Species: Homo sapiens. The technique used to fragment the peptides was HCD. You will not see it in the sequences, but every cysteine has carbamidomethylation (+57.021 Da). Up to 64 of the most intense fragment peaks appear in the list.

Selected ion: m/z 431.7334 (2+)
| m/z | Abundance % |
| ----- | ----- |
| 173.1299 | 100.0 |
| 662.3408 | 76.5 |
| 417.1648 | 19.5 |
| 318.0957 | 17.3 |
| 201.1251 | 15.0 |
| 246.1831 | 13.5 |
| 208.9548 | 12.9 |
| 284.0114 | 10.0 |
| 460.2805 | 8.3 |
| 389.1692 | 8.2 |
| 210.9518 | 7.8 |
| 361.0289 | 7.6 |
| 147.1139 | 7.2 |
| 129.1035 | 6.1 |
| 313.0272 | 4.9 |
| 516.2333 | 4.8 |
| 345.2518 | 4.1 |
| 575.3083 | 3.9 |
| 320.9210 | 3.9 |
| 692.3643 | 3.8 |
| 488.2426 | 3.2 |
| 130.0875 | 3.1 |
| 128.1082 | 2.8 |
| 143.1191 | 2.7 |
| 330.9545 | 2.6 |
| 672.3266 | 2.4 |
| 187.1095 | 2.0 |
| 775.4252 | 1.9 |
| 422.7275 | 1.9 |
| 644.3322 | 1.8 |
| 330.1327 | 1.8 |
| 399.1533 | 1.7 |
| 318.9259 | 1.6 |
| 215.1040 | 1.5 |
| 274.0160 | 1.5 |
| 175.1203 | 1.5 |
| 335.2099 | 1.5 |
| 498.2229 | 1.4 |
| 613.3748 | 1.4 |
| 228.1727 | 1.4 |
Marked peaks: y1-H2O 129.1035, y1-NH3 130.0875, y1 147.1139, a2 173.1299, int(DV-CO) 187.1095, b2 201.1251, int(DV) 215.1040, y2-H2O 228.1727, y2 246.1831, int(SDD) 318.0957, int(DDV) 330.1327, y3 345.2518, int(SDDV) 417.1648, parent-H2O(2+) 422.7275, y4 460.2805, y5 575.3083, y6-H2O 644.3322, y6 662.3408, y7 775.4252
Candidate: SLSDDVVK
Posterior probability: 0.99
Next best: -
Modifications: none
Theoretical neutral mass: 861.4444 Da
Precursor error: +9.1 ppm
Explained intensity: 76%
Cleavages seen: 7 of 7
From protein: Hydroxysteroid dehydrogenase-like protein 2 (HSDL2, Q6YN16)
Protein positions: 320-327
Taxon: Homo sapiens
Measured neutral mass: 861.452 Da
Order not fixed by the main ion series: none